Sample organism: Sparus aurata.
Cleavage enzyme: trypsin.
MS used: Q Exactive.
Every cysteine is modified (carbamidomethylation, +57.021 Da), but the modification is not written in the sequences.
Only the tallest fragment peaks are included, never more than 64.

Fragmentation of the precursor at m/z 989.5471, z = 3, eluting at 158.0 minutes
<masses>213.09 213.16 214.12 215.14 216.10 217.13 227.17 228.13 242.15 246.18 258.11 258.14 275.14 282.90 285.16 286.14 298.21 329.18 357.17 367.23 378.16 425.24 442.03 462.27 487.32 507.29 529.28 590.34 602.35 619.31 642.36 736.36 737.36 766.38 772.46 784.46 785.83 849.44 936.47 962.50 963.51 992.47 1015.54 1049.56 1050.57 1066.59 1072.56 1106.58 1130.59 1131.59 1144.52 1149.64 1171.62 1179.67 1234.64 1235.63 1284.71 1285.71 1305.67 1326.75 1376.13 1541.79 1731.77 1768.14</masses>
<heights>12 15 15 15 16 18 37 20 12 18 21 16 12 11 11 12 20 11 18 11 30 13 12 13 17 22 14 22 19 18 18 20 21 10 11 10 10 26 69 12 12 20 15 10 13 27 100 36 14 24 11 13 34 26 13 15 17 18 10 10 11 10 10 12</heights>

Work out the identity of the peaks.
y10 (1072.56), b2 (227.17), y11 (1171.62), b10 (1066.59), b11 (1179.67), internal GEA (258.11), b3 (298.21), y5 (602.35), internal DQL (357.17), b6 (642.36), y2 (246.18), y12+i (1285.71), y4 (487.32), y12 (1284.71), y9 (1015.54), internal PDLV (425.24), b10-17+i (1050.57), internal VGE (286.14), internal AVN (285.16), y7 (772.46), b10-17 (1049.56), b12 (1326.75)

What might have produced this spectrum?
1. LIAVNMPDLVLFVGEALVGNEAVDQLVK	confident

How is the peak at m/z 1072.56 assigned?
m/z 1072.56 = y10; the last 10 residues (GNEAVDQLVK), charge 1+.

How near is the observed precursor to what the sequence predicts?
By calculation the m/z is 989.5472, which means an error of -0.1 ppm.